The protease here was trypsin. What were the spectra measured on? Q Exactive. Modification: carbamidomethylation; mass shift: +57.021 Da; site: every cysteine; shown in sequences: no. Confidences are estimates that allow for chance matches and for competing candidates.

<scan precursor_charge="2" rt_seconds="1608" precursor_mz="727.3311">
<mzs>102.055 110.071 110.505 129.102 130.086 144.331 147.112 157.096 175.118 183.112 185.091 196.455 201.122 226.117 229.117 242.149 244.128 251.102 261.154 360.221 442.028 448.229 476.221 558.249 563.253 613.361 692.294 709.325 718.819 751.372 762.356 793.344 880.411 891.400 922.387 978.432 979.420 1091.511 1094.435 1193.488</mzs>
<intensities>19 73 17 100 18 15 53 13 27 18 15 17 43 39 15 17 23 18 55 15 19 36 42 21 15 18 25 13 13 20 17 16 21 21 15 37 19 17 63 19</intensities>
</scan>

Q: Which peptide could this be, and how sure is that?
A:
#1 [-17.0265]-QNLHSETEGDVNK - secure, 99%

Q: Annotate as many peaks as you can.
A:
102.055 imm E
110.071 imm H
129.102 y1-H2O+
130.086 y1-NH3+
147.112 y1+
244.128 y2-NH3+
261.154 y2+
360.221 y3+
448.229 a4+
476.221 b4+
558.249 y10++
563.253 b5+
692.294 b6+
718.819 p-NH3++
762.356 y7+
793.344 b7+
891.400 y8+
922.387 b8+
978.432 y9+
1094.435 b10+
1193.488 b11+